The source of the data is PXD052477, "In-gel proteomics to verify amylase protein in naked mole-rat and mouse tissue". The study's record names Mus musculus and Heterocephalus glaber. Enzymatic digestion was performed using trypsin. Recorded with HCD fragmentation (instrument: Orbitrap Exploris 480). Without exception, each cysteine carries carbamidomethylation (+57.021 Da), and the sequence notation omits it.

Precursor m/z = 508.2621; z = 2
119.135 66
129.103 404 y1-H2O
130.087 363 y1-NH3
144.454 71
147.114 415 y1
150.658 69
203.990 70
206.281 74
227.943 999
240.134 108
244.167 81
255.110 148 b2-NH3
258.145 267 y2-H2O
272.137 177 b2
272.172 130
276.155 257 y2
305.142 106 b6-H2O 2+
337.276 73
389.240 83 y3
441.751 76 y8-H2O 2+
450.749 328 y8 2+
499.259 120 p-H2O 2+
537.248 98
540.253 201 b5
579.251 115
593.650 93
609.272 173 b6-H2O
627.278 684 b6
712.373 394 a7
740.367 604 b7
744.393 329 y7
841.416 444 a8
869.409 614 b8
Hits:
#1 N[+0.9840]RPGNSLEK - confident, 99%
Mods: deamidation on N1; Precursor error: +0.2 ppm; Explained intensity: 75%; Bond coverage: 6 of 8; Taxon: Heterocephalus glaber; Measured neutral mass: 1014.510 Da; Order taken from the database: P3-N5